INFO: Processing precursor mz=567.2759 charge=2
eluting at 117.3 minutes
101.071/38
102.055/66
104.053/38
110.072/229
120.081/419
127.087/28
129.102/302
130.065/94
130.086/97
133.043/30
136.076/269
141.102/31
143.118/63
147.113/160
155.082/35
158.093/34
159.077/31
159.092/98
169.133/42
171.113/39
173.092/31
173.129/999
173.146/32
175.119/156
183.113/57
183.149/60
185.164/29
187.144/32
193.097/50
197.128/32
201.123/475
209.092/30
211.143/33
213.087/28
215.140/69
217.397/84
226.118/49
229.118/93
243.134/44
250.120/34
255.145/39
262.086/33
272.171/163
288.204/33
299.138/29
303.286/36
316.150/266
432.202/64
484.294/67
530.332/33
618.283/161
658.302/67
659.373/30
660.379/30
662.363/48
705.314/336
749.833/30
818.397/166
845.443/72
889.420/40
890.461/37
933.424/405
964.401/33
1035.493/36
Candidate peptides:
- SLDLSWC(cam)PR - 0.99
Chemical formula: C49H76N14O15S | Calculated monoisotopic mass: 1132.5335 Da | Matched intensity: 52% | Source protein: F-box/LRR-repeat protein 16 (FBXL16, Q8N461) | Protein positions: 350-358 | Species: Homo sapiens | Observed mass: 1132.537 Da | Stretches of unproven order: S1-L2
Peak assignments:
C(cam) immonium 133.043
y1-NH3 158.093
W immonium 159.092
a2 173.129
y1 175.119
b2-H2O 183.113
b2 201.123
int. LD 229.118
y2-NH3 255.145
y2 272.171
b3 316.150
y3 432.202
y4 618.283
y5 705.314
y6 818.397
y7 933.424

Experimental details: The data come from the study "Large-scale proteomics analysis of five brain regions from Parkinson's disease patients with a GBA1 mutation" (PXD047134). Origin (species): Homo sapiens. The sample: material: brain tissue; clinical group: idiopathic Parkinson's disease. Proteolysis: trypsin. Instrument: Q Exactive HF, HCD.